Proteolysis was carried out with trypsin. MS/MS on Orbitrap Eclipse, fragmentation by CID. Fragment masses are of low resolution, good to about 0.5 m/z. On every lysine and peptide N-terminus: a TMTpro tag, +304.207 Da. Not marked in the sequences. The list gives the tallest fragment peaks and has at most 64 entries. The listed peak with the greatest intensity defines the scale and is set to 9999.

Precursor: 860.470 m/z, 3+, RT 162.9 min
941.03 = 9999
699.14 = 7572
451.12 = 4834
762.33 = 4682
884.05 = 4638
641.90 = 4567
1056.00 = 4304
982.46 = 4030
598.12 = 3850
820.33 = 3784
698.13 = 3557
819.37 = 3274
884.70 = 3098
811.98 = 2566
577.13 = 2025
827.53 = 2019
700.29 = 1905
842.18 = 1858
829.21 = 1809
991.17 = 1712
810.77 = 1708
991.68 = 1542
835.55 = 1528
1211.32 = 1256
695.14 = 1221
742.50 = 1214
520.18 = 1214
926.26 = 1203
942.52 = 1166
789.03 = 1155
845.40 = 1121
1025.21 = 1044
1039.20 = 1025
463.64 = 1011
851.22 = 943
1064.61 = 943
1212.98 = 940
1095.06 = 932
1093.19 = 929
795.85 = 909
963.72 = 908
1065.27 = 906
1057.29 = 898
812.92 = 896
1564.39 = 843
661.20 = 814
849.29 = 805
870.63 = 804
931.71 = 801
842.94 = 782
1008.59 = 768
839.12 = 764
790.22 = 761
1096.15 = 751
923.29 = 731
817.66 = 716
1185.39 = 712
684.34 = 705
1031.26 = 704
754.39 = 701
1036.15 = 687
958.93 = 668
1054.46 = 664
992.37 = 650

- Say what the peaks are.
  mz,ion
451.12,y(1) +K
598.12,y(2) +F
699.14,y(3) +T
827.53,y(11)^2
661.20,b(3) +NLE
926.26,b(5) +QH
463.64,b(5)^2
520.18,b(6)^2 +L
577.13,b(7)^2 +N
641.90,b(8)^2 +E
698.13,b(9)^2 +I
762.33,b(10)^2 +Q
820.33,b(11)^2 +D
884.05,b(12)^2 +E
941.03,b(13)^2 +I
991.17,b(14)^2 +T
1065.27,b(15)^2 +F
923.29,y(5)-H2O
810.77,b(11)-H2O^2
931.71,b(13)-H2O^2
982.46,b(14)-H2O^2
700.29,y(3) isotope

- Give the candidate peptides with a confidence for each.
  1. NLEQHLNEIQDEITFK (very high)